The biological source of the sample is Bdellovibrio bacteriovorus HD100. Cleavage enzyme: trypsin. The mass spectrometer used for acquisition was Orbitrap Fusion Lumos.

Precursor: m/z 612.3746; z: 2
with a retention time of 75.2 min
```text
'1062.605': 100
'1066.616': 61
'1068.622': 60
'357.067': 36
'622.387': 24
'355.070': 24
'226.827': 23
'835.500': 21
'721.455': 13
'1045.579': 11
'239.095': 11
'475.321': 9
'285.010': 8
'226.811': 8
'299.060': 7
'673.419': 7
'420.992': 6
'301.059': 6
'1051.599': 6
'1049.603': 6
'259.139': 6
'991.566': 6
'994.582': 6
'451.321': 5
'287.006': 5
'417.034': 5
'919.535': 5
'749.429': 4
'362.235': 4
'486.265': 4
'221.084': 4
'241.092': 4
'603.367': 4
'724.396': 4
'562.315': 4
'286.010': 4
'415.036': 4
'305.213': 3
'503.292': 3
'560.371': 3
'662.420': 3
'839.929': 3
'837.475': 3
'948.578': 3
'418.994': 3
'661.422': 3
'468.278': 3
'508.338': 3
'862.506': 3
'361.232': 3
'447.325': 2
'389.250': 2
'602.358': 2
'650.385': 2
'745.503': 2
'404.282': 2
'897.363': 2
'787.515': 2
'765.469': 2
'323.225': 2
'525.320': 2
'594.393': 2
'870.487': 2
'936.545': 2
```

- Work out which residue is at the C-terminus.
  Arginine (R)

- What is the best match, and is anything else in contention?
  [TMTpro]-GLFVNLTR
Estimated confidence: 99%

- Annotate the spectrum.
  259.139 = y2-NH3; 305.213 = cleaved tag; 362.235 = b1; 389.250 = y3; 447.325 = a2; 475.321 = b2; 486.265 = y4-NH3; 503.292 = y4; 594.393 = a3; 602.358 = y5; 603.367 = parent-H2O^2; 622.387 = b3; 721.455 = b4; 749.429 = y6; 835.500 = b5; 862.506 = y7; 948.578 = b6

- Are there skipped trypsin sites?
  There are none.

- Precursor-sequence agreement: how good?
  Expected m/z 612.3752; deviation -1.0 ppm.